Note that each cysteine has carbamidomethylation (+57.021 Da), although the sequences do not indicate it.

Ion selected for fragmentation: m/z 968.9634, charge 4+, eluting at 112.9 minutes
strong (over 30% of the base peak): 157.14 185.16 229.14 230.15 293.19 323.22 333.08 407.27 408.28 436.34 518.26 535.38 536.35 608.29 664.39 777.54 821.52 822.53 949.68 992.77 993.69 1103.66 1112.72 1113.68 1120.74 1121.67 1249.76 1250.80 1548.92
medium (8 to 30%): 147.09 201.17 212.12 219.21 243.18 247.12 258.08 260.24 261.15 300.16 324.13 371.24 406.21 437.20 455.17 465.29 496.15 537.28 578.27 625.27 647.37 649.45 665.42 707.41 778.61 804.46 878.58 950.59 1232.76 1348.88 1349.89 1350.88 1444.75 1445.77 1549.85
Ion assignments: none made
Candidate: no confident match

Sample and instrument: Proteolytic enzyme: trypsin. Acquired with HCD fragmentation. Low-resolution MS/MS; allow 0.5 m/z on fragment masses.